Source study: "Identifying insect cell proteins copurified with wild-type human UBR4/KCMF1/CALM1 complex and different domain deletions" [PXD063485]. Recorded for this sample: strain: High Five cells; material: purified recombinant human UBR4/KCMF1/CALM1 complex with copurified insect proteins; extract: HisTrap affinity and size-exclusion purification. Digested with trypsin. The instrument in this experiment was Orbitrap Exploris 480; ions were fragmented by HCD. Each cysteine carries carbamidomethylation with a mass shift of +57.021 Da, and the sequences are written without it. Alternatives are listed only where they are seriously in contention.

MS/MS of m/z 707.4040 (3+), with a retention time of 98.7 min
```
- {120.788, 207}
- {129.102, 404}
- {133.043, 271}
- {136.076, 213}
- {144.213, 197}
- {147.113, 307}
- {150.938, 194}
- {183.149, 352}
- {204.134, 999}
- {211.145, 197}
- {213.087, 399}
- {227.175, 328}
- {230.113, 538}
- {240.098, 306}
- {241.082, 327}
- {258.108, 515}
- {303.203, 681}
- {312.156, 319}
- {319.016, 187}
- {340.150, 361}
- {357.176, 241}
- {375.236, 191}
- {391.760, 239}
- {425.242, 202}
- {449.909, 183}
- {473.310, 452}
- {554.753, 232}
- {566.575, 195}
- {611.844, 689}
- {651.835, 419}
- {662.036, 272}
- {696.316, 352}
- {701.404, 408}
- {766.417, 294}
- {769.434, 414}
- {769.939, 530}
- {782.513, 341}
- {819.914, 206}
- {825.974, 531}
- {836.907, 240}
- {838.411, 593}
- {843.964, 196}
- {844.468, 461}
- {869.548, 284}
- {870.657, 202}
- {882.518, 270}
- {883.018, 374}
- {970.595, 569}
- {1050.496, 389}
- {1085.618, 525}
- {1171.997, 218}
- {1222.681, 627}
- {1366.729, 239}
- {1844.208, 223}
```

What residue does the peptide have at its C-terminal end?
Lysine (K)

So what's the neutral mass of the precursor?
2119.190 Da = 3 × (m/z − 1.00728).

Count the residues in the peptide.
Residues: 20.

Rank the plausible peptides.
QEVLLTTIHDTSPLVGIVGK
Estimated probability: 0.99

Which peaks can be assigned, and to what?
y_1-H2O 129.10
y_1 147.11
internal PL-CO 183.15
y_2 204.13
internal PL 211.15
internal LL 227.18
a_2 230.11
b_2-H2O 240.10
b_2-NH3 241.08
b_2 258.11
y_3 303.20
b_3-NH3 340.15
b_3 357.18
y_8^2 391.76
y_5 473.31
y_12^2 611.84
precursor-H2O^3 701.40
y_15^2 769.43
y_15^2 isotope 769.94
y_8 782.51
y_16^2 825.97
b_16-H2O^2 843.96
y_9 869.55
y_17^2 882.52
y_17^2 isotope 883.02
y_10 970.60
y_11 1085.62
y_12 1222.68

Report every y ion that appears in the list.
y1, y2, y3, y5, y8, y9, y10, y11, y12, y15, y16 and y17.

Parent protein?
Protein polybromo-1-like isoform X1 (LOC113494716, A0A7E5VKU4), residues 1188 to 1207; number of other genes with the same peptide: 1.

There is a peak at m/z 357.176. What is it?
The ion observed at m/z 357.176 is b_3. It represents the first 3 residues (QEV), charge 1+.

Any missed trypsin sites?
No missed sites.